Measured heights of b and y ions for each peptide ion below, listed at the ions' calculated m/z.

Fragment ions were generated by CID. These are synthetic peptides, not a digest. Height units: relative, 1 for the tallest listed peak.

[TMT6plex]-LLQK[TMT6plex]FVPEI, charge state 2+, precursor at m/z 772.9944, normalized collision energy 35
343.2543	0.03 b(1)
358.1973	0.06 y(3)
456.3383	0.02 b(2)
457.2657	0.02 y(4)
471.3311	0.08 b(4)++
544.8652	0.41 b(5)++
545.3289	0.01 y(7)++
584.3969	0.02 b(3)
594.3995	1.00 b(6)++
642.9258	0.02 b(7)++
707.4471	0.20 b(8)++
941.6548	0.02 b(4)
961.5920	0.02 y(6)
1088.7233	0.05 b(5)
1089.6505	0.02 y(7)
1187.7916	0.22 b(6)
1202.7346	0.03 y(8)

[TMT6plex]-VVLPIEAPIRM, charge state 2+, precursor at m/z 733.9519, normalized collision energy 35
306.1594	0.01 y(2)
329.2386	0.36 b(1)
428.3070	0.56 b(2)
516.2963	0.08 y(4)
541.3911	0.74 b(3)
569.8363	0.05 y(10)++
587.3334	0.98 y(5)
638.4438	0.03 b(4)
659.4265	0.30 b(10)++
716.3760	0.05 y(6)
751.5280	0.10 b(5)
829.4600	0.03 y(7)
880.5705	0.65 b(6)
926.5128	1.00 y(8)
951.6076	0.26 b(7)
1039.5969	0.35 y(9)
1138.6653	0.48 y(10)
1161.7445	0.03 b(9)

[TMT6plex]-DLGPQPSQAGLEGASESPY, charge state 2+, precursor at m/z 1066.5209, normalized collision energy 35
345.1971	0.06 b(1)
366.1660	0.21 y(3)
458.2812	0.14 b(2)
495.2086	0.02 y(4)
515.3027	0.09 b(3)
582.2406	0.10 y(5)
612.3555	0.01 b(4)
653.2777	0.02 y(6)
710.2991	0.22 y(7)
740.4140	1.00 b(5)
837.4668	0.03 b(6)
839.3417	0.17 y(8)
924.4988	0.12 b(7)
952.4258	0.04 y(9)
1009.4473	0.25 y(10)
1080.4844	0.10 y(11)
1123.5945	0.40 b(9)
1180.6160	0.07 b(10)
1208.5430	0.07 y(12)
1293.7001	0.35 b(11)
1295.5750	0.02 y(13)
1392.6278	0.53 y(14)
1422.7427	0.46 b(12)
1479.7640	0.06 b(13)
1550.8011	0.35 b(14)
1617.7391	0.04 y(16)
1637.8333	0.09 b(15)
1674.7606	0.12 y(17)
1766.8759	0.52 b(16)
1787.8446	0.02 y(18)
1853.9078	0.57 b(17)

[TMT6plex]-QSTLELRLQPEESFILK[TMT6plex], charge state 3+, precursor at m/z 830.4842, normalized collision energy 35
301.7256	0.02 y(3)++
358.2288	0.05 b(1)
376.2757	0.22 y(1)
445.2608	0.03 b(2)
489.3598	0.17 y(2)
529.3138	0.05 b(7)++
546.3085	0.08 b(3)
547.8184	0.03 y(7)++
585.8558	0.05 b(8)++
596.3448	0.04 y(8)++
602.4438	0.11 y(3)
649.8851	0.17 b(9)++
659.3926	0.09 b(4)
660.3741	0.06 y(9)++
698.4115	0.09 b(10)++
716.9161	0.04 y(10)++
749.5123	0.13 y(4)
762.9328	0.36 b(11)++
788.4351	0.57 b(5)
794.9666	0.39 y(11)++
836.5443	0.13 y(5)
851.5087	1.00 y(12)++
870.9701	0.11 b(13)++
901.5192	0.09 b(6)
916.0300	0.05 y(13)++
944.5043	0.11 b(14)++
965.5869	0.10 y(6)
972.5720	0.11 y(14)++
1001.0463	0.16 b(15)++
1023.0958	0.06 y(15)++
1057.6204	0.19 b(7)
1066.6118	0.39 y(16)++
1094.6295	0.02 y(7)
1170.7043	0.03 b(8)
1191.6823	0.16 y(8)
1298.7629	0.06 b(9)
1319.7408	0.01 y(9)
1432.8250	0.04 y(10)

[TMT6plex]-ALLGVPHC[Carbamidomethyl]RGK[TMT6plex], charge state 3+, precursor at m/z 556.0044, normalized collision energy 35
295.2028	0.01 y(3)++
301.2073	0.19 b(1)
375.2181	0.11 y(4)++
376.2757	0.21 y(1)
414.2914	0.22 b(2)
433.2972	0.28 y(2)
443.7476	0.05 y(5)++
459.2921	0.11 b(7)++
492.2740	0.54 y(6)++
527.3754	0.41 b(3)
539.3074	0.27 b(8)++
541.8082	0.47 y(7)++
570.3189	0.40 y(8)++
584.3969	0.30 b(4)
589.3983	0.07 y(3)
617.3580	0.18 b(9)++
626.8609	0.40 y(9)++
645.8688	0.12 b(10)++
683.4653	1.00 b(5)
749.4290	0.05 y(4)
917.5770	0.05 b(7)
983.5406	0.17 y(6)
1139.6305	0.02 y(8)

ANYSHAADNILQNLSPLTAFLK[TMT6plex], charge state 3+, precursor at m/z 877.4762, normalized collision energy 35
376.2757	0.26 y(1)
472.6965	0.03 b(9)++
489.3598	0.27 y(2)
509.8286	0.25 y(7)++
529.2385	0.05 b(10)++
553.3445	0.07 y(8)++
573.2416	0.02 b(5)
585.7805	0.03 b(11)++
609.8866	0.01 y(9)++
636.4282	0.51 y(3)
644.2787	0.07 b(6)
649.8098	0.07 b(12)++
666.9081	0.02 y(10)++
706.8313	0.18 b(13)++
707.4653	0.51 y(4)
715.3158	0.03 b(7)
730.9374	0.06 y(11)++
763.3734	0.68 b(14)++
787.4794	0.06 y(12)++
806.8893	0.63 b(15)++
808.5130	0.33 y(5)
830.3428	0.05 b(8)
844.0214	0.04 y(13)++
855.4157	0.11 b(16)++
911.9578	0.15 b(17)++
921.5970	0.08 y(6)
944.3857	0.07 b(9)
958.5563	0.02 y(15)++
962.4816	0.20 b(18)++
994.0749	0.02 y(16)++
998.0002	0.30 b(19)++
1018.6498	1.00 y(7)
1029.5935	0.02 y(17)++
1057.4697	0.14 b(10)
1071.5343	0.34 b(20)++
1098.1229	0.01 y(18)++
1105.6819	0.54 y(8)
1128.0764	0.37 b(21)++
1141.6389	0.01 y(19)++
1170.5538	0.10 b(11)
1218.7659	0.06 y(9)
1298.6124	0.07 b(12)
1332.8088	0.04 y(10)
1412.6553	0.03 b(13)
1460.8674	0.02 y(11)
1525.7394	0.05 b(14)
1612.7714	0.10 b(15)

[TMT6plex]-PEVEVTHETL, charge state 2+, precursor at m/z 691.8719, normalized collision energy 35
456.2656	0.04 b(2)
499.2511	0.07 y(4)
511.2794	0.21 b(7)++
555.3340	0.04 b(3)
575.8007	0.70 b(8)++
600.2988	0.06 y(5)
626.3246	1.00 b(9)++
684.3766	0.27 b(4)
699.3672	0.01 y(6)
783.4450	0.18 b(5)
884.4927	0.32 b(6)
927.4782	0.01 y(8)
1021.5516	0.06 b(7)

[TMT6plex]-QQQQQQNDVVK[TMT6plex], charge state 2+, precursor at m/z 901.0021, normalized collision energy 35
358.2288	0.20 b(1)
376.2757	0.64 y(1)
402.2448	0.02 y(5)++
466.2741	0.07 y(6)++
475.3441	0.27 y(2)
486.2874	0.30 b(2)
530.3034	0.05 y(7)++
574.4125	0.89 y(3)
614.3459	0.34 b(3)
658.3620	0.05 y(9)++
689.4395	0.36 y(4)
722.3913	0.02 y(10)++
742.4045	0.34 b(4)
803.4824	0.36 y(5)
870.4631	0.39 b(5)
931.5410	0.11 y(6)
998.5217	0.25 b(6)
1059.5996	0.18 y(7)
1112.5646	0.18 b(7)
1187.6582	0.16 y(8)
1227.5916	1.00 b(8)
1315.7168	0.14 y(9)
1326.6599	0.27 b(9)
1425.7284	0.48 b(10)
1443.7753	0.14 y(10)

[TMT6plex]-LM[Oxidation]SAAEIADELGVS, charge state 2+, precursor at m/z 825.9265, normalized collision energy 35
619.2933	0.25 y(6)
648.3588	0.25 b(4)
690.3304	1.00 y(7)
803.4146	0.75 y(8)
848.4385	0.50 b(6)
961.5226	1.00 b(7)
1032.5597	1.00 b(8)
1276.6293	0.25 b(10)

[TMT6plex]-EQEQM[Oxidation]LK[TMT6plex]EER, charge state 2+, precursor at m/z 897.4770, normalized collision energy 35
304.1616	0.32 y(2)
359.2128	0.46 b(1)
433.2041	0.06 y(3)
487.2714	0.30 b(2)
616.3140	0.82 b(3)
654.3450	0.22 y(8)++
681.3786	0.15 b(7)++
718.3743	0.38 y(9)++
744.3726	0.25 b(4)
790.4620	1.00 y(4)
810.4212	0.35 b(9)++
903.5461	0.04 y(5)
1004.4920	0.15 b(6)
1050.5815	0.14 y(6)
1178.6400	0.38 y(7)
1307.6826	0.08 y(8)
1435.7412	0.25 y(9)
1490.7925	0.78 b(8)
1619.8351	0.56 b(9)

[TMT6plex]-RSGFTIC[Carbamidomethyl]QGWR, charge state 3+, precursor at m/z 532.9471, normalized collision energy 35
175.1190	0.16 y(1)
193.6393	0.02 b(1)++
237.1553	0.03 b(2)++
265.6660	0.03 b(3)++
273.6428	0.03 y(4)++
339.2003	0.07 b(4)++
353.6581	0.10 y(5)++
361.1983	0.07 y(2)
386.2713	0.05 b(1)
389.7241	0.26 b(5)++
410.2001	0.10 y(6)++
418.2197	0.26 y(3)
446.2661	0.18 b(6)++
460.7240	0.07 y(7)++
473.3033	0.05 b(2)
526.2814	0.07 b(7)++
546.2783	0.25 y(4)
562.7689	0.03 y(9)++
590.3107	0.34 b(8)++
606.2849	0.03 y(10)++
618.8215	1.00 b(9)++
677.3932	0.08 b(4)
706.3090	0.74 y(5)
711.8611	0.28 b(10)++
778.4409	0.07 b(5)
819.3930	0.25 y(6)
891.5250	0.05 b(6)
920.4407	0.07 y(7)
1067.5092	0.02 y(8)
1124.5305	0.02 y(9)
1236.6356	0.03 b(9)

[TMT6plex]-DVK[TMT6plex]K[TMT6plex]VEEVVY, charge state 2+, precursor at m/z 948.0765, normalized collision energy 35
345.1971	0.03 b(1)
629.4285	0.07 b(5)++
693.9498	0.24 b(6)++
726.4473	0.01 y(8)++
758.4711	0.74 b(7)++
775.9816	0.36 y(9)++
801.5234	0.03 b(3)
808.0053	0.80 b(8)++
857.5396	1.00 b(9)++
1094.6295	0.02 y(7)
1158.7814	0.01 b(4)
1386.8923	0.01 b(6)
1451.8873	0.01 y(8)
1550.9558	0.02 y(9)